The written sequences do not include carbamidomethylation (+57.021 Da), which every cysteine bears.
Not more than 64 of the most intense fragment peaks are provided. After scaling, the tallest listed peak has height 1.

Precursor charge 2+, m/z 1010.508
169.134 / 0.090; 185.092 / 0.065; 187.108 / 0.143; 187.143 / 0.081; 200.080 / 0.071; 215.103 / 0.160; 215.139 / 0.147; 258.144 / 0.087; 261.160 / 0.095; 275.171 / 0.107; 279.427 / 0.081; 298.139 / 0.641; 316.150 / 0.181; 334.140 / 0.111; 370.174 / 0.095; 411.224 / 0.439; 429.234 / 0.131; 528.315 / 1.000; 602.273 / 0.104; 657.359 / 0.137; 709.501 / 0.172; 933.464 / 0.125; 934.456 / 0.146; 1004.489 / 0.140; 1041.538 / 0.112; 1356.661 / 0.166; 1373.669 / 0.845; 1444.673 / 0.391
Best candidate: DVTLFAPSNAAFEEPGVQK [99%]
Elemental formula: C91H138N22O30; Theoretical neutral mass: 2018.9949 Da; Intensity explained: 74%; Residues whose order the peaks leave open: D1-V2, F5-A6, P7-A11, F12-E13, P15-V17, Q18-K19
Assigned peaks:
* 275.17 = y2
* 528.32 = y5
* 657.36 = y6
* 933.46 = y8
* 1373.67 = y13
* 215.10 = b2
* 316.15 = b3
* 429.23 = b4
* 258.14 = y2-NH3
* 298.14 = b3-H2O
* 411.22 = b4-H2O
* 187.11 = a2
* 185.09 = int PS
* 187.14 = int TL-CO
* 215.14 = int TL
* 261.16 = int LF
* 370.17 = int APSN

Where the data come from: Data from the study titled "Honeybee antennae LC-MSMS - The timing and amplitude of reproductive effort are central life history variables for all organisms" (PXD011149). Sample origin: Apis mellifera. Proteins were cut into peptides with trypsin. The experiment used Q Exactive as its mass spectrometer.